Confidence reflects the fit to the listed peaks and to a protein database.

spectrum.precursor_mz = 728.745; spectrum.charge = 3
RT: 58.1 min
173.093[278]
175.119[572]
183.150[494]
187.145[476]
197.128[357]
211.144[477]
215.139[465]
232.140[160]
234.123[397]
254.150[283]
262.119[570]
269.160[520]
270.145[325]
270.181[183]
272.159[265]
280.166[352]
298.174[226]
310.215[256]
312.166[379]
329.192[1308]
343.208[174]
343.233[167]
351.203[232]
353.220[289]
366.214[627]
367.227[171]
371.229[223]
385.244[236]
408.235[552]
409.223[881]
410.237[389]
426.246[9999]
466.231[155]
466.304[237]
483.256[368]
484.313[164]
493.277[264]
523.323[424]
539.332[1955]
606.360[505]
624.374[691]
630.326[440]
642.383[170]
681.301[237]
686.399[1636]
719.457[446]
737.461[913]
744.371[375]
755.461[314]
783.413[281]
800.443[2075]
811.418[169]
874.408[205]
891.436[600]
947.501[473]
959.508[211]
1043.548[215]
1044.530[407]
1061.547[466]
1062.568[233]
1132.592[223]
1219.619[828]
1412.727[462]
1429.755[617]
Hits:
#1 LTLGVGTLPLSANFNFIPPGR: 0.99
PTMs: none
Chemical formula: C102H162N26O27
Calculated monoisotopic mass: 2183.2103 Da
Protein match: Chymase (Cma1, P21844)
Taxon: Mus musculus
Observed mass: 2183.213 Da
Order taken from the database: L1-T2, L3-G4, G6-T7, P9-L10
What each peak is: [(175.119, "y1"), (183.150, "internal LP-CO"), (187.145, "a2"), (197.128, "b2-H2O"), (211.144, "internal LP"), (215.139, "b2"), (232.140, "y2"), (234.123, "internal NF-CO"), (254.150, "internal TLG-H2O"), (262.119, "internal NF"), (270.181, "internal LGV"), (272.159, "internal TLG"), (280.166, "internal PLS-H2O"), (298.174, "internal PLS"), (310.215, "b3-H2O"), (312.166, "y3-NH3"), (329.192, "y3"), (371.229, "internal TLGV"), (385.244, "b4"), (408.235, "y4-H2O"), (409.223, "y4-NH3"), (426.246, "y4"), (466.304, "b5-H2O"), (483.256, "internal PLSAN"), (484.313, "b5"), (523.323, "b6-H2O"), (539.332, "y5"), (624.374, "b7-H2O"), (630.326, "internal PLSANF"), (642.383, "b7"), (686.399, "y6"), (737.461, "b8-H2O"), (755.461, "b8"), (783.413, "y7-NH3"), (800.443, "y7"), (947.501, "y8"), (1044.530, "y9-NH3"), (1061.547, "y9"), (1132.592, "y10"), (1219.619, "y11"), (1412.727, "y13-NH3"), (1429.755, "y13")]

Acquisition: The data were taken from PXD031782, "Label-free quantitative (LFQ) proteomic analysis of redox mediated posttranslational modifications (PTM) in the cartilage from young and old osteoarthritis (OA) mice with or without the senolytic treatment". Source organism: Mus musculus. The sample: strain: C57BL/6; material: knee joint cartilage; health: osteoarthritis (anterior cruciate ligament transection). The peptides come from proteins digested with trypsin. The instrument in this experiment was Q Exactive HF.